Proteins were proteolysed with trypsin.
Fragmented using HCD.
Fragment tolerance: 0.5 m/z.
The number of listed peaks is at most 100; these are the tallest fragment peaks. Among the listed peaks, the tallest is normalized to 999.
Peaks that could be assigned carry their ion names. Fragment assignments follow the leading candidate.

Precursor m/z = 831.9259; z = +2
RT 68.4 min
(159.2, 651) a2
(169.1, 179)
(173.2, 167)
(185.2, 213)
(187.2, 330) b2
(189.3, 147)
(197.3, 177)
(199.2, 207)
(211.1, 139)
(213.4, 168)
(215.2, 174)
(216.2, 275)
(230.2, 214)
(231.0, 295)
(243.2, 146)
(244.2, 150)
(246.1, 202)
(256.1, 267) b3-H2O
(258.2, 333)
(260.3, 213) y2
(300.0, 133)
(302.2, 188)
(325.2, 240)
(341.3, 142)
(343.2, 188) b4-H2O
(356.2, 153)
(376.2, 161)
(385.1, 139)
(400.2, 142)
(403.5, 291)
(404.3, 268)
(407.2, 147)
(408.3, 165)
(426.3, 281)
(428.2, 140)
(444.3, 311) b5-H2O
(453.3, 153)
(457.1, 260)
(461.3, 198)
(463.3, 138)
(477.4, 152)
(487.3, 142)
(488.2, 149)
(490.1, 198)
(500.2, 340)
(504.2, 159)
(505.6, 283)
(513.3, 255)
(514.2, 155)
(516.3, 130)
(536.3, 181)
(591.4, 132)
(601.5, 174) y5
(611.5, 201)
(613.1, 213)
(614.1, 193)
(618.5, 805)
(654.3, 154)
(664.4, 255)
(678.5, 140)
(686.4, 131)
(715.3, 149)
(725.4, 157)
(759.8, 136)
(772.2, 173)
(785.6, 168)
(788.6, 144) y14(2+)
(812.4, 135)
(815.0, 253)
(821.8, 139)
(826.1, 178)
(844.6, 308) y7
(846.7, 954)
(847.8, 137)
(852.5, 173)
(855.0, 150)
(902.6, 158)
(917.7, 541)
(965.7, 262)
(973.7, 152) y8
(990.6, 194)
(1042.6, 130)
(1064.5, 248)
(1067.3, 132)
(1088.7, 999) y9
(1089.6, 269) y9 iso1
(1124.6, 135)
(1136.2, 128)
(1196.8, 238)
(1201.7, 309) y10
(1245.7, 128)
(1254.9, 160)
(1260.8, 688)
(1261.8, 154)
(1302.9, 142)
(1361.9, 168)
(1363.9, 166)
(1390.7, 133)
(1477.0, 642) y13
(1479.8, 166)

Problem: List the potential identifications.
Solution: SVSSTIDEENVEIIK
Estimated probability: 0.99

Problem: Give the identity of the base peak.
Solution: The peak at m/z 1088.7 is y9: the last 9 residues (DEENVEIIK), charge 1+.

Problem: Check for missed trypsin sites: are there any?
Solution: No site was missed.

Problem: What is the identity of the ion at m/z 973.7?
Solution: m/z 973.7 is assigned as y8, that is, the last 8 residues (EENVEIIK), charge 1+.

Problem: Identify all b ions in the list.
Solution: b2.